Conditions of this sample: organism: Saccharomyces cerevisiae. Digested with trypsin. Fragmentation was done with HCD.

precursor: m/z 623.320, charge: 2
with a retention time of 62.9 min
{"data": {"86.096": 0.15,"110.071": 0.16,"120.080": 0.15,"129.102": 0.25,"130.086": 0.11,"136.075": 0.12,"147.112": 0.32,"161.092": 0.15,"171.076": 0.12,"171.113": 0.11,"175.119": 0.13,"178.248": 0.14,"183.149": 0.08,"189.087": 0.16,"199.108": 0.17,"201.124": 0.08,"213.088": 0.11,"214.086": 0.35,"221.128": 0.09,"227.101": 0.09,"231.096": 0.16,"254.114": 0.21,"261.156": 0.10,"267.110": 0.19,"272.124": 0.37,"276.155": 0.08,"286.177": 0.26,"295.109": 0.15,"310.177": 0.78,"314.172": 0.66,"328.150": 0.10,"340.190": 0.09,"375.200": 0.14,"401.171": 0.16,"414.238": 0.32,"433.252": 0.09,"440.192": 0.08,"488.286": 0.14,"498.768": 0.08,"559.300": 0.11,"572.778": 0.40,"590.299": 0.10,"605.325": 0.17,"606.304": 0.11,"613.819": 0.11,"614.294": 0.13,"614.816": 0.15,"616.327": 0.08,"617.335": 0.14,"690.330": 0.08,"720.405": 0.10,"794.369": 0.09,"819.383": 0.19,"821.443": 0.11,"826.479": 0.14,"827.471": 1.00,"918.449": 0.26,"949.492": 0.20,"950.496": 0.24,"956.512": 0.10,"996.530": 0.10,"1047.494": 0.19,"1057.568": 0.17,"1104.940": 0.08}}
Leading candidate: STTEPIQ(+0.98)LNNK - 0.98
Modified residues: deamidation on Q7
Formula: C52H88N14O21
Monoisotopic mass: 1244.6248 Da
Intensity explained: 35%
Backbone bonds with an ion: 8 of 10
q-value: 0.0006
Precursor neutral mass: 1244.625 Da
Fragment assignments: 86.096: imm(L/I), 129.102: y1-H2O, 130.086: y1-NH3, 147.112: y1, 161.092: a2, 171.076: b2-H2O, 189.087: b2, 261.156: y2, 272.124: b3-H2O, 340.190: internal-EPI, 375.200: y3, 401.171: b4-H2O, 414.238: y7^2, 488.286: y4, 614.816: p-NH3^2, 617.335: y5, 827.471: y7, 956.512: y8, 1057.568: y9